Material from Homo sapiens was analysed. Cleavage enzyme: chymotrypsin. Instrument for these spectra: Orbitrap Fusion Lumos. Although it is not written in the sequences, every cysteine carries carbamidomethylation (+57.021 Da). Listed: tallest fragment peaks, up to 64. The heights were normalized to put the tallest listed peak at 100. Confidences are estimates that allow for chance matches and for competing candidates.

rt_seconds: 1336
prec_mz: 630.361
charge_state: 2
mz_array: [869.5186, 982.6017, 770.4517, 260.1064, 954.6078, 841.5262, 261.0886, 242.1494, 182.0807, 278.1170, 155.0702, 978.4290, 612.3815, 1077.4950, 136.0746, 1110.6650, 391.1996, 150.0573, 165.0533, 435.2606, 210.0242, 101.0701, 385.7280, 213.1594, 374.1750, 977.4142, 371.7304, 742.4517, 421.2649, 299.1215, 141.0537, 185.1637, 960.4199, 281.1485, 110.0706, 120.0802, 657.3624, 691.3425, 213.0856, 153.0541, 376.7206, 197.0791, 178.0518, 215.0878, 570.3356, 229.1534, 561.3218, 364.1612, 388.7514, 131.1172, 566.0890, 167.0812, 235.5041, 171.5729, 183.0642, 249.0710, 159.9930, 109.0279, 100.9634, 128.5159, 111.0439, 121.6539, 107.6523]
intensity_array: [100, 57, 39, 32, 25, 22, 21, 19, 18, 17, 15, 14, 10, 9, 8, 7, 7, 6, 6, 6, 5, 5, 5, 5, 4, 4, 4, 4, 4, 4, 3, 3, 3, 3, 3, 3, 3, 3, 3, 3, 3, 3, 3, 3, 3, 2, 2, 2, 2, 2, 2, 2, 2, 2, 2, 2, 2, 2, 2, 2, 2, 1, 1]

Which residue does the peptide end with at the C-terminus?
M, that is, methionine.

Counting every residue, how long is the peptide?
11 amino acid residues.

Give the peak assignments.
  150.0573 y1+ +M
  278.1170 y2+ +Q
  391.1996 y3+ +I
  570.3356 b5+
  657.3624 b6+ +S
  770.4517 b7+ +L
  385.7280 b7++
  869.5186 b8+ +V
  435.2606 b8++
  982.6017 b9+ +I
  1110.6650 b10+ +Q
  260.1064 y2-H2O+
  261.0886 y2-NH3+
  374.1750 y3-NH3+
  376.7206 b7-H2O++
  742.4517 a7+
  841.5262 a8+
  954.6078 a9+
  185.1637 int. LV-CO
  213.1594 int. LV
  242.1494 int. IQ
  101.0701 immonium Q

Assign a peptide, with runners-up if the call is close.
VNRLSSLVIQM
Certainty: secure